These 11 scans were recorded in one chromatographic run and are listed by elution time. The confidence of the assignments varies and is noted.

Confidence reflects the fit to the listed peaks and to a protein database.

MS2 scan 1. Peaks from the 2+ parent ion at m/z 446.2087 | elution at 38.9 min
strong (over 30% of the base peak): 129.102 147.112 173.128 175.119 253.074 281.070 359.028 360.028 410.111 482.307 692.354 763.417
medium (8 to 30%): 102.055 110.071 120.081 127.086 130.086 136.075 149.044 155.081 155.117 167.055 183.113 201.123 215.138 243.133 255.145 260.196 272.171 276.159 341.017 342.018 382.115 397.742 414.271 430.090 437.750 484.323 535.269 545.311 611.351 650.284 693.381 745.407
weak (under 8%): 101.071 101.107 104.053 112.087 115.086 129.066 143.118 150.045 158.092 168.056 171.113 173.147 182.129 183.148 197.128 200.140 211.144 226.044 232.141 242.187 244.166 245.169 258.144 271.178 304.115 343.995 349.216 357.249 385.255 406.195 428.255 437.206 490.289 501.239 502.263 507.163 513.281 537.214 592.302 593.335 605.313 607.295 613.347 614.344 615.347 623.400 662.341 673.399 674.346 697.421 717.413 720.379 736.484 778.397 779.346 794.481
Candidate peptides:
  C[Pyro-carbamidomethyl]HEPLPR	0.70
What each peak is: 102.055 imm(E), 110.071 imm(H), 112.087 imm(R-NH3), 158.092 y1-NH3, 175.119 y1, 253.074 a2, 255.145 y2-NH3, 272.171 y2, 281.070 b2, 382.115 a3, 385.255 y3, 410.111 b3, 437.206 p-H2O²⁺, 482.307 y4, 507.163 b4, 593.335 y5-H2O, 611.351 y5

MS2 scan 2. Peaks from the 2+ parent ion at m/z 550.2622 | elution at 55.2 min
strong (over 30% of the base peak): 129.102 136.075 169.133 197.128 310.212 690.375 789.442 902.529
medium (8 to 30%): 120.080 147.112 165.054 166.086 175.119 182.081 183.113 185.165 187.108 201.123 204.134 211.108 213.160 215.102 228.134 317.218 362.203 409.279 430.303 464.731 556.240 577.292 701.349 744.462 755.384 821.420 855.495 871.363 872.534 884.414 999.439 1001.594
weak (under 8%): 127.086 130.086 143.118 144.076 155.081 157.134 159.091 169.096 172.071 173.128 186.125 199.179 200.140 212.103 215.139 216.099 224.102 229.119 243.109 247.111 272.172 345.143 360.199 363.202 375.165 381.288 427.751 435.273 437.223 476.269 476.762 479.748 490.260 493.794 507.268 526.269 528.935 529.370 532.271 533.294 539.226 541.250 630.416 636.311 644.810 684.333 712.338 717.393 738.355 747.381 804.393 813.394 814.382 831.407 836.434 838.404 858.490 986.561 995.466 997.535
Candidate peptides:
  NGPFKPNYY	0.85
PTMs: none
Precursor mass error: -3.3 ppm
Explained intensity: 16%
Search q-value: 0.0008
Termini: one end was not made by the enzyme
What each peak is: 120.080 imm(F), 136.075 imm(Y), 144.076 a2, 172.071 b2, 182.081 y1, 345.143 y2, 464.731 y7²⁺, 556.240 y4, 684.333 y5, 738.355 b7-NH3, 755.384 b7, 814.382 y6-NH3, 831.407 y6

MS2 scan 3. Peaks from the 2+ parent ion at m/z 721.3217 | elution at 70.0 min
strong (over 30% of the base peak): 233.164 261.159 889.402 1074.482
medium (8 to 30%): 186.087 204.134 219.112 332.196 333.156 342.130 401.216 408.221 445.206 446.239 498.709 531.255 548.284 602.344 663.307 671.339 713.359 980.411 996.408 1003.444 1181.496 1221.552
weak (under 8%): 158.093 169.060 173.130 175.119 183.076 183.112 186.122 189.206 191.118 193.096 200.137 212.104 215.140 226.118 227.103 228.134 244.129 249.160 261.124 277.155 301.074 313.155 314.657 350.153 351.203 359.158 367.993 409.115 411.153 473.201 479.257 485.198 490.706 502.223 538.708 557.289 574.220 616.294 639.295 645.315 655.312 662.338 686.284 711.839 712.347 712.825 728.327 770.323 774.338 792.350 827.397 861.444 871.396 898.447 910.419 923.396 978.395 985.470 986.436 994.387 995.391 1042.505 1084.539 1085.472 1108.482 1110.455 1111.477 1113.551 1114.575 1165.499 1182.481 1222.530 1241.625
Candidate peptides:
  IFANP[Oxidation]EDC[Carbamidomethyl]AGFGK	0.65
What each peak is: 186.122 y2-H2O, 204.134 y2, 233.164 a2, 261.159 b2, 332.196 b3, 333.156 internal-FAN, 351.203 y3, 408.221 y4, 446.239 b4, 479.257 y5, 498.709 y9²⁺, 639.295 y6, 712.825 p-NH3²⁺, 978.395 y9-H2O, 996.408 y9, 1110.455 y10, 1181.496 y11

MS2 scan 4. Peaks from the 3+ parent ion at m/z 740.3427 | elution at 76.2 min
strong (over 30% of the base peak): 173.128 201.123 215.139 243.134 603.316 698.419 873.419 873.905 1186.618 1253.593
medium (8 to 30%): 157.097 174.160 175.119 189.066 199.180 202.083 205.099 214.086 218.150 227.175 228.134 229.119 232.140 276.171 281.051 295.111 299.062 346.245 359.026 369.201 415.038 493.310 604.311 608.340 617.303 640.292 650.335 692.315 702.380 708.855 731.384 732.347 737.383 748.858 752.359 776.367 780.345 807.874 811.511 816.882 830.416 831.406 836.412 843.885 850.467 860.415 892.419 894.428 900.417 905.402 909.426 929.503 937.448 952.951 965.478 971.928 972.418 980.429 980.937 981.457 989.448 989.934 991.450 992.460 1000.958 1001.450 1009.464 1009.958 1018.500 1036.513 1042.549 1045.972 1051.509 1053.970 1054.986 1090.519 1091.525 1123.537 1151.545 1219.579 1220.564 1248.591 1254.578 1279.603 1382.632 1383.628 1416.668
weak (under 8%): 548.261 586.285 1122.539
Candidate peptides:
  SLNSASYLYEVMEQ[Deamidated]PHHGR	0.30
What each peak is: 173.128 a2, 175.119 y1, 201.123 b2, 232.140 y2, 369.201 y3, 586.285 y5-NH3, 603.316 y5, 692.315 y11²⁺, 732.347 y6, 748.858 y12²⁺, 836.412 b8, 873.905 y14²⁺, 900.417 y15-H2O²⁺, 909.426 y15²⁺, 952.951 y16²⁺, 981.457 b9-H2O, 992.460 y8, 1000.958 y17-H2O²⁺, 1001.450 y17-NH3²⁺, 1009.958 y17²⁺, 1091.525 y9, 1220.564 y10, 1383.628 y11

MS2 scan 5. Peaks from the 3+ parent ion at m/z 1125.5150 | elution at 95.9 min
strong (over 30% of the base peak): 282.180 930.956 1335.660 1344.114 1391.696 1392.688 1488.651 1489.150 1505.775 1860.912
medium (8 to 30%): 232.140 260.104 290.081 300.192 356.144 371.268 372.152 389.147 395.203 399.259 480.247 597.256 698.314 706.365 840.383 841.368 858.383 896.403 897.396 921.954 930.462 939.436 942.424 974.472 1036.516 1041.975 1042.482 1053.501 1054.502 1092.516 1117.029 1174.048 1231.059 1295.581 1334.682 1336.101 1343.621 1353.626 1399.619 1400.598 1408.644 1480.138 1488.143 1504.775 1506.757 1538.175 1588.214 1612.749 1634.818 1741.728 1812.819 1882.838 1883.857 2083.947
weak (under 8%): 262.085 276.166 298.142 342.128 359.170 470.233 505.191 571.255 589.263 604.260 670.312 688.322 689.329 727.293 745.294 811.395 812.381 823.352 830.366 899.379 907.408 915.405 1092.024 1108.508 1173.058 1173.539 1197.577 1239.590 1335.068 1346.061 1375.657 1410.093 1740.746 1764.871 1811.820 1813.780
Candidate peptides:
  VTVVC[Carbamidomethyl]EPEDYVTVAAEMQN[Deamidated]SDSKDTSLETR	0.80
What each peak is: 276.166 y2, 282.180 b3-H2O, 300.192 b3, 342.128 internal-PED, 356.144 internal-EPE, 371.268 a4, 389.147 internal-VC[Carbamidomethyl]E, 399.259 b4, 505.191 internal-PEDY, 604.260 internal-PEDYV, 670.312 b6-H2O, 688.322 b6, 706.365 y6, 896.403 b8-H2O, 942.424 y17²⁺, 1036.516 y9, 1042.482 y19²⁺, 1092.024 y20²⁺, 1092.516 y20²⁺+i, 1173.539 y21²⁺, 1174.048 y21²⁺+i, 1231.059 y22²⁺, 1295.581 y23²⁺, 1335.068 b24²⁺, 1344.114 y24²⁺, 1353.626 y12, 1399.619 y25-H2O²⁺, 1408.644 y25²⁺, 1480.138 y26-NH3²⁺, 1488.651 y26²⁺, 1489.150 y26²⁺+i, 1538.175 y27²⁺, 1741.728 y15, 1812.819 y16, 1883.857 y17, 2083.947 y19

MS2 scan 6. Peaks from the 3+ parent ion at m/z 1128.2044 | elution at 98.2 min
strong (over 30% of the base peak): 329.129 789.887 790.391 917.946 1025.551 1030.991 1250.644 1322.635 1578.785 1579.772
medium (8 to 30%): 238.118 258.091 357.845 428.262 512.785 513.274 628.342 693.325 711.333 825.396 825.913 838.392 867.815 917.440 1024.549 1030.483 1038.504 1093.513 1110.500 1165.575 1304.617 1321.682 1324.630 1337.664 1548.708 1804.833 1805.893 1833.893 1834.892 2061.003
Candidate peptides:
  GATPEPSAPSASPTAPEPSAPC[Carbamidomethyl]APEPWLAEGPVR as its M+1 isotope	0.90
PTMs: carbamidomethylation on C22
Explained intensity: 68%
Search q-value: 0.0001
Protein: E3 ubiquitin-protein ligase TRIM47 (Trim47, A0A8C2N5G8)
Taxon: Cricetulus griseus
What each peak is: 258.091 internal-PC[Carbamidomethyl], 329.129 internal-APC[Carbamidomethyl], 428.262 y4, 512.785 y9²⁺, 628.342 y6, 693.325 b8-H2O, 711.333 b8, 789.887 y14²⁺, 790.391 y14²⁺+i, 825.396 y15²⁺, 917.440 y17²⁺, 917.946 y17²⁺+i, 1024.549 y9, 1025.551 y9+i, 1030.483 y19²⁺, 1030.991 y19²⁺+i, 1250.644 y11, 1304.617 b15-H2O, 1321.682 y12, 1322.635 b15, 1548.708 b17, 1578.785 y14, 1833.893 y17, 1834.892 y17+i

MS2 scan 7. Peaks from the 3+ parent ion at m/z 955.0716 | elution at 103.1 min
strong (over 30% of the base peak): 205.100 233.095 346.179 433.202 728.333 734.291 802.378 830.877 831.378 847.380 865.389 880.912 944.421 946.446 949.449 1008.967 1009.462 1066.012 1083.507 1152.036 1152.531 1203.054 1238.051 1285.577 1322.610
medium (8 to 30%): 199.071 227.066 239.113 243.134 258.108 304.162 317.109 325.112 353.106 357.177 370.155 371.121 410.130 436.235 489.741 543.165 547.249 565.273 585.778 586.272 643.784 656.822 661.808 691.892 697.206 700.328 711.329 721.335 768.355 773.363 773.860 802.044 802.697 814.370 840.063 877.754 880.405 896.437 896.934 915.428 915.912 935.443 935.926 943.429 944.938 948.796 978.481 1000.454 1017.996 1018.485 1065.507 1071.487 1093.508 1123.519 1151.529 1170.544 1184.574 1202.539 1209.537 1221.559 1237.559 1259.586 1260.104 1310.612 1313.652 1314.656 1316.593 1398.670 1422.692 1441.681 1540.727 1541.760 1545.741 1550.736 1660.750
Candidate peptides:
  EDGSGDGDLEQ[Deamidated]VDFIDSHVLGEDEER	0.90
PTMs: deamidation on Q11
Precursor mass error: -0.8 ppm
Explained intensity: 41%
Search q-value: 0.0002
What each peak is: 227.066 b2-H2O, 304.162 y2, 317.109 internal-DGSG, 371.121 b4-H2O, 433.202 y3, 543.165 b6-H2O, 585.778 y10²⁺, 734.291 y6, 773.363 y13²⁺, 773.860 y13²⁺+i, 830.877 y14²⁺, 847.380 y7, 880.405 y15²⁺, 880.912 y15²⁺+i, 935.926 y16-H2O²⁺, 944.938 y16²⁺, 946.446 y8, 1000.454 y17-H2O²⁺, 1009.462 y17²⁺, 1065.507 y9-H2O, 1066.012 y18²⁺, 1083.507 y9, 1123.519 y19²⁺, 1152.036 y20²⁺, 1152.531 y10-H2O, 1170.544 y10, 1209.537 y21²⁺, 1238.051 y22²⁺, 1285.577 y11, 1398.670 y12, 1545.741 y13, 1660.750 y14

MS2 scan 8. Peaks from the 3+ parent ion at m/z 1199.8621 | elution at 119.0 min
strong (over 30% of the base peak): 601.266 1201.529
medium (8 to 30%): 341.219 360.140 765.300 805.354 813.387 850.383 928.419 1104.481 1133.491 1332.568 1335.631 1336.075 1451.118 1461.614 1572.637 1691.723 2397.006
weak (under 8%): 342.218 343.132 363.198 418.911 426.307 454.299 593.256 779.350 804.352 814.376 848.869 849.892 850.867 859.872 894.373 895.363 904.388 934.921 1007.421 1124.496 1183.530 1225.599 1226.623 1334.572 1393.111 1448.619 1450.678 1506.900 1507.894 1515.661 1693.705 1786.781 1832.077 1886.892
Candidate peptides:
  LGLGIDEDDPTVDDTSAAVTEEMPPLEGDDDTSR with a sodium ion in place of a proton (+21.982 Da) (unlocalised)	0.40
What each peak is: 341.219 b4, 360.140 internal-TEE, 363.198 y3, 426.307 a5, 454.299 b5, 593.256 y5, 601.266 y11²⁺, 765.300 y7, 813.387 b8, 928.419 b9, 1007.421 y9, 1104.481 y10, 1183.530 y11-H2O, 1201.529 y11, 1225.599 b12, 1332.568 y12, 1393.111 y26²⁺, 1461.614 y13, 1572.637 y29²⁺, 1691.723 y15, 2397.006 b23

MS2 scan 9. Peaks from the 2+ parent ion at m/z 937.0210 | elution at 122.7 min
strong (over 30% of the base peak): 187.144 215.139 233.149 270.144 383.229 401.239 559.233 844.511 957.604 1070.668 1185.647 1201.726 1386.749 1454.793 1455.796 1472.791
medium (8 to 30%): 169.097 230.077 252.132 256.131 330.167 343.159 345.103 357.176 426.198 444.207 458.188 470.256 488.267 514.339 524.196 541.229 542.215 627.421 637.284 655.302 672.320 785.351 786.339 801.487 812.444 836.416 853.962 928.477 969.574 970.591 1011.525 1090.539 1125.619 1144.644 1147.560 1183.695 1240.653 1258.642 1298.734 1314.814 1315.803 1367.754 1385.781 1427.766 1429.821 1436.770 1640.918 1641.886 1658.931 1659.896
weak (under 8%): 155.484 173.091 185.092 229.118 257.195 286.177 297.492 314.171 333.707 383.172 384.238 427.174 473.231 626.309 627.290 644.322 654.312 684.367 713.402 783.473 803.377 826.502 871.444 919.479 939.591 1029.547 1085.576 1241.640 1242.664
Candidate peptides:
  TLDNDIMLIKLASP[Oxidation]VTL	0.65
What each peak is: 187.144 a2, 215.139 b2, 229.118 internal-LD, 230.077 internal-DN, 233.149 y2, 314.171 internal-P[Oxidation]VT, 330.167 b3, 343.159 internal-LDN, 345.103 internal-DND, 426.198 b4-H2O, 444.207 b4, 458.188 internal-LDND, 541.229 b5-H2O, 542.215 b5-NH3, 559.233 b5, 644.322 a6, 654.312 b6-H2O, 655.302 b6-NH3, 672.320 b6, 785.351 b7-H2O, 786.339 b7-NH3, 812.444 b15-NH3²⁺, 826.502 y8-H2O, 844.511 y8, 939.591 y9-H2O, 957.604 y9, 1011.525 b9-H2O, 1029.547 b9, 1070.668 y10, 1183.695 y11-H2O, 1201.726 y11, 1314.814 y12, 1429.821 y13, 1640.918 b15, 1641.886 y15-NH3, 1658.931 y15

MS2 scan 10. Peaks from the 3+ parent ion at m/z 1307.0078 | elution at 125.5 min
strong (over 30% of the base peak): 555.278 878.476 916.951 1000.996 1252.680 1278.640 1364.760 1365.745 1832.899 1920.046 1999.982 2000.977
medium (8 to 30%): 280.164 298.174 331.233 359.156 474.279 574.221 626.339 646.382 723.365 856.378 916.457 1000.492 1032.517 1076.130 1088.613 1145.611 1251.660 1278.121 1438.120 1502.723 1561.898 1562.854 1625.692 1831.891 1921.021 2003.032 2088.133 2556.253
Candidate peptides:
  LTLLHNGEPLYIPVTQEPAPMTEDLLEEQSEVLAK as its M+1 isotope	0.70
  LTLLHNGEPLYIPVTQ[Deamidated]EPAPMTEDLLEEQSEVLAK	0.10
A deamidated peptide is hard to tell from a heavier isotope of the unmodified one.
What each peak is under the best match: 280.164 internal-PVT-H2O, 298.174 internal-PVT, 331.233 y3, 359.156 internal-TQE, 555.278 internal-PVTQE, 626.339 b11²⁺, 646.382 y6, 878.476 b8, 916.457 y16²⁺, 916.951 y16²⁺+i, 1000.492 y18²⁺, 1000.996 y18²⁺+i, 1032.517 y9, 1088.613 b10, 1145.611 y10, 1251.660 b11, 1364.760 b12, 1831.891 y16, 1832.899 y16+i, 1999.982 y18, 2000.977 y18+i

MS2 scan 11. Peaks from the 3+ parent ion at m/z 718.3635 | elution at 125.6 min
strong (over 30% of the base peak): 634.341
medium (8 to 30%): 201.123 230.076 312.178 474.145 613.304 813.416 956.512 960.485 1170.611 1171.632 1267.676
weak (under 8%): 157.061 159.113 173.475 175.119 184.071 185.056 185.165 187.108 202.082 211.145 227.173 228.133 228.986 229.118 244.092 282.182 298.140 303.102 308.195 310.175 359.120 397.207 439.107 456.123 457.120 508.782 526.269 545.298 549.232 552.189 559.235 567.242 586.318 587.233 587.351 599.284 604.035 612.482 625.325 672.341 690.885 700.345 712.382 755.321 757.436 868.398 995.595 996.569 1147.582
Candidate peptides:
  NN[Deamidated]EDISVIPPLFTVSVDHR	0.50
  N[Deamidated]NEDISVIPPLFTVSVDHR	0.45
These differ only in where the modification sits.
What each peak is under the best match: 159.113 internal-SV-CO, 175.119 y1, 187.108 internal-SV, 201.123 internal-IS, 202.082 a2, 211.145 internal-IP, 229.118 internal-DI, 230.076 b2, 308.195 internal-IPP, 312.178 y2, 359.120 b3, 457.120 b4-NH3, 474.145 b4, 526.269 y4, 559.235 a5, 587.233 b5, 613.304 y5, 634.341 y11²⁺, 690.885 y12²⁺, 712.382 y6, 755.321 b7-H2O, 813.416 y7, 868.398 b8-H2O, 960.485 y8, 1170.611 y10, 1267.676 y11

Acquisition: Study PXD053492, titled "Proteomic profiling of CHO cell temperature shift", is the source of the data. Sample source (organism): Cricetulus griseus. Sample conditions: strain: CHO-K1 (monoclonal antibody producing); material: cells; medium: SFM-II; treatment: temperature shift to 31 °C. Digestion was done with trypsin. Acquisition: HCD on Orbitrap Eclipse.